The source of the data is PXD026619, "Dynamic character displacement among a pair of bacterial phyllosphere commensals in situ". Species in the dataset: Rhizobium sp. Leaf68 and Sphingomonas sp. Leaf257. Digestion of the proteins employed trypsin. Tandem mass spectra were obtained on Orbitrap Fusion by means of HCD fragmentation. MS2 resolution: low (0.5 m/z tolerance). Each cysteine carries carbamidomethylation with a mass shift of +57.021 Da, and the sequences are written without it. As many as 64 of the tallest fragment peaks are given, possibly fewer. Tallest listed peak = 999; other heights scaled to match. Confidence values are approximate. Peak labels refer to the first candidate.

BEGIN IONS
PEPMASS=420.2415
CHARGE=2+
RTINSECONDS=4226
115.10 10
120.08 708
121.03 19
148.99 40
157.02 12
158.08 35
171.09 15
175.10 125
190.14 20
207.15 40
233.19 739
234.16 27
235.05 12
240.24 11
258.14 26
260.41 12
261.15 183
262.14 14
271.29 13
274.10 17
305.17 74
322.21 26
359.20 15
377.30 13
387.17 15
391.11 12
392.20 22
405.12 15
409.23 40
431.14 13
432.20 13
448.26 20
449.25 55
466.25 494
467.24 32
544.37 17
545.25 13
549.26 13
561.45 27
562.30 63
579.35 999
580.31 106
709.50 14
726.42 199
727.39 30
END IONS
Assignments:
120.08,imm. F
158.08,y1-NH3
175.10,y1
233.19,a2
261.15,b2
305.17,y2-NH3
322.21,y2
392.20,y3-NH3
409.23,y3
449.25,y4-NH3
466.25,y4
467.24,y4 iso1
561.45,y5-H2O
562.30,y5-NH3
579.35,y5
580.31,y5 iso1
726.42,y6
727.39,y6 iso1
Candidate: LFLGSFR (confident)
Modified residues: none
Molecular formula: C41H62N10O9
Calculated mass: 838.4701 Da
Error: -2.0 ppm
Explained intensity: 90%
Bonds covered: 6 of 6
Precursor neutral mass: 838.468 Da